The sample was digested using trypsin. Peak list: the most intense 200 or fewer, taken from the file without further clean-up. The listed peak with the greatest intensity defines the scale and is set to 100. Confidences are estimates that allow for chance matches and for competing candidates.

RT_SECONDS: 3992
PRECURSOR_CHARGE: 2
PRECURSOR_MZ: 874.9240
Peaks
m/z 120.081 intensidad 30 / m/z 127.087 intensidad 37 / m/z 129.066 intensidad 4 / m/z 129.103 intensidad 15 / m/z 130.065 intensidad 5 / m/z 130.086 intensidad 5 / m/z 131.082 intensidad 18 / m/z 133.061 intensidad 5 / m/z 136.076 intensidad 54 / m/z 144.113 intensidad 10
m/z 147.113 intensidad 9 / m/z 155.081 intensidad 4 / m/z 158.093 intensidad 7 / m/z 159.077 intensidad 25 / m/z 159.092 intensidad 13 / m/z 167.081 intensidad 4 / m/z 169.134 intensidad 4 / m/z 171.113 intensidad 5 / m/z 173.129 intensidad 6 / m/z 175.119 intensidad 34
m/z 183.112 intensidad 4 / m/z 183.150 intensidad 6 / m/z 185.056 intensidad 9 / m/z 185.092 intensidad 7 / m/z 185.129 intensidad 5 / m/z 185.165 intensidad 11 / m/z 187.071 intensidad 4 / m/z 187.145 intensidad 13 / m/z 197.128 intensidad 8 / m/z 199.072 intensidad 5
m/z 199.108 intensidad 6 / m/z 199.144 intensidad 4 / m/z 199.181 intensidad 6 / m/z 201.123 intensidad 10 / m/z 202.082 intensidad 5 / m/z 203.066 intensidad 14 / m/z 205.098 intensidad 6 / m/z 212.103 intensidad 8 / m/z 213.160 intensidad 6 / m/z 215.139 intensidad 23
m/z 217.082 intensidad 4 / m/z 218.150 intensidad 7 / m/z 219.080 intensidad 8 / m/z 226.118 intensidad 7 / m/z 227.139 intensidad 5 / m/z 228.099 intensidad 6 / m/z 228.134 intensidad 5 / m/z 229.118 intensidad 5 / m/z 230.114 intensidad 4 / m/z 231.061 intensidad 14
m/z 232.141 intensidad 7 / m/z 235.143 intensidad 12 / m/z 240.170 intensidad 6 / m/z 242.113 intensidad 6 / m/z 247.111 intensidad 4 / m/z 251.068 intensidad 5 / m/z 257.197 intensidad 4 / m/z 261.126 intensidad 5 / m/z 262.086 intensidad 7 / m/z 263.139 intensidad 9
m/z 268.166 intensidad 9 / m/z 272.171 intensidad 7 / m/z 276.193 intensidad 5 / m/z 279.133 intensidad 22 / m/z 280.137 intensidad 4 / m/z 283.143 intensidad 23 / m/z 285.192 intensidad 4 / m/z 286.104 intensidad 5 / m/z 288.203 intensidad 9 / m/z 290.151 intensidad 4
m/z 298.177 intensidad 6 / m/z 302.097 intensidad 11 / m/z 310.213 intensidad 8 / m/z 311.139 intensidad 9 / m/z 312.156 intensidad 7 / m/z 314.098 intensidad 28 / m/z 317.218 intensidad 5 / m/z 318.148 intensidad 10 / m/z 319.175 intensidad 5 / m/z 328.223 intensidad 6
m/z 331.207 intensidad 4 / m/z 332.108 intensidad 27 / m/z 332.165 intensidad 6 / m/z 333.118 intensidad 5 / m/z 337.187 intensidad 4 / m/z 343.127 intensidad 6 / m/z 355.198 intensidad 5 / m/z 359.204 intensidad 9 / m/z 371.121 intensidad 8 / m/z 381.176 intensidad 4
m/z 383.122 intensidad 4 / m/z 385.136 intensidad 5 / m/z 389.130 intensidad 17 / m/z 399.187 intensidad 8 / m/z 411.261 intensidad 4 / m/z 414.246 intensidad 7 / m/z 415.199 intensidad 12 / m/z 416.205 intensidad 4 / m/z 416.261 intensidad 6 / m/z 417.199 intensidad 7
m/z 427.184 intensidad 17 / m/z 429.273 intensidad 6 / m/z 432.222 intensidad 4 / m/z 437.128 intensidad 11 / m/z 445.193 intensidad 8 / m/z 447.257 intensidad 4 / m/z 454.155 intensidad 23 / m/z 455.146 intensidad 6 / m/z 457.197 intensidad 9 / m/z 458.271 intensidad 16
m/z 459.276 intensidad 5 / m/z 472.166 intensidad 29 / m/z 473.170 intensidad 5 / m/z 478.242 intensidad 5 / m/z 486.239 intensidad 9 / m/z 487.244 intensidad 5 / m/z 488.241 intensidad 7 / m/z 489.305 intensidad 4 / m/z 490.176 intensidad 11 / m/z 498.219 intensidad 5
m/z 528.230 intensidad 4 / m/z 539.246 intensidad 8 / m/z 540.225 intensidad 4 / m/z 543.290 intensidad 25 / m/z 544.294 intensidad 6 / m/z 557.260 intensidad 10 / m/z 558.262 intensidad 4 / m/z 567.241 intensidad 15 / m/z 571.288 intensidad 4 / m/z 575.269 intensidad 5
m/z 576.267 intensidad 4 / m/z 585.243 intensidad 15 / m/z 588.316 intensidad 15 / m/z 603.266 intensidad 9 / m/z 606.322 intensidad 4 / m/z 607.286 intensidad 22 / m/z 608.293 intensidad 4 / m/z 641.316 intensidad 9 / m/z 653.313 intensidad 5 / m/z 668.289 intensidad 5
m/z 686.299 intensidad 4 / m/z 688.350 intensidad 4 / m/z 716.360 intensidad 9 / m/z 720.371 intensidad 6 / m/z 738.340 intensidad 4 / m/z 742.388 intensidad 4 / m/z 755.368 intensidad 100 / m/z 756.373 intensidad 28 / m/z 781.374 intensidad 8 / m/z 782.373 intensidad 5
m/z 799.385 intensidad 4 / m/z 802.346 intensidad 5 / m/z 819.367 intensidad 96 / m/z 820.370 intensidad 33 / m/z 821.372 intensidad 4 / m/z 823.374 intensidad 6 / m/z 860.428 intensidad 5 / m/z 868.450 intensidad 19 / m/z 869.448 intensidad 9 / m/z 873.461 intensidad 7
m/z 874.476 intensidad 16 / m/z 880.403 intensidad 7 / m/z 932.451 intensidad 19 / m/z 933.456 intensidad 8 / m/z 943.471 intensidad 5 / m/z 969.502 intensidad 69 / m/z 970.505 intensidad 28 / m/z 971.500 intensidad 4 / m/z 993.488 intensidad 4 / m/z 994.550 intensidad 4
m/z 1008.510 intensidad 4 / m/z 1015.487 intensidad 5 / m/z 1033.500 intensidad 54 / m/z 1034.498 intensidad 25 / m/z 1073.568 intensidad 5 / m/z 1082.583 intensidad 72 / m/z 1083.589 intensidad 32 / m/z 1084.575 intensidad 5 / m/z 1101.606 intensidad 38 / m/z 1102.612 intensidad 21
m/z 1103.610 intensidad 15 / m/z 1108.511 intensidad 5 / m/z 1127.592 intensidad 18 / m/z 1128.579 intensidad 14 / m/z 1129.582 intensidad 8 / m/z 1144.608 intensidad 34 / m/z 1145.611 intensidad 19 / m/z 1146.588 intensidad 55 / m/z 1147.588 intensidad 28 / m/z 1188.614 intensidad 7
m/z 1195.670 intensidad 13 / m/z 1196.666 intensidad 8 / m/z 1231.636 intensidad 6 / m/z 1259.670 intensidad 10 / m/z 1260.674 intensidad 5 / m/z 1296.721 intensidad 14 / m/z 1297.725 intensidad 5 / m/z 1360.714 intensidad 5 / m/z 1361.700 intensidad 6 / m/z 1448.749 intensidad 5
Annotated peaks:
* 175.119 = y1
* 232.141 = y2
* 331.207 = y3
* 478.242 = y4
* 607.286 = y5
* 819.367 = y7
* 932.451 = y8
* 1033.500 = y9
* 1146.588 = y10
* 1259.670 = y11
* 1360.714 = y12
* 159.077 = b2
* 389.130 = b4
* 490.176 = b5
* 603.266 = b6
* 158.093 = y1-17
* 414.246 = y4-64
* 543.290 = y5-64
* 755.368 = y7-64
* 802.346 = y7-17
* 868.450 = y8-64
* 969.502 = y9-64
* 1015.487 = y9-18
* 1082.583 = y10-64
* 1128.579 = y10-18
* 1195.670 = y11-64
* 1296.721 = y12-64
* 371.121 = b4-18
* 472.166 = b5-18
* 799.385 = b8-18
* 131.082 = a2
* 575.269 = a6
* 302.097 = AN[Deamidated]D internal
* 310.213 = TII-18 internal
* 314.098 = N[Deamidated]DT-18 internal
* 328.223 = TII internal
* 332.108 = N[Deamidated]DT internal
* 429.273 = TIIT internal
* 445.193 = N[Deamidated]DTI internal
* 473.170 = b5-18 isotope
* 544.294 = y5-64 isotope
* 576.267 = a6 isotope
* 608.293 = y5 isotope
* 756.373 = y7-64 isotope
* 820.370 = y7 isotope
* 821.372 = y7 2nd isotope
* 869.448 = y8-64 isotope
* 933.456 = y8 isotope
* 970.505 = y9-64 isotope
* 971.500 = y9-64 2nd isotope
* 1034.498 = y9 isotope
* 1083.589 = y10-64 isotope
* 1129.582 = y10-18 isotope
* 1147.588 = y10 isotope
* 1196.666 = y11-64 isotope
* 1260.674 = y11 isotope
* 1297.725 = y12-64 isotope
Leading candidate: SAN[Deamidated]DTIITIPDEM[Oxidation]VGR
Conf.: 98%
Mods: deamidation on N3 and oxidation on M13
Chemical formula: C72H121N19O29S
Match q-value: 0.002
Observed mass: 1747.833 Da
Stretches of unproven order: S1-A2, N3-D4, P10-D11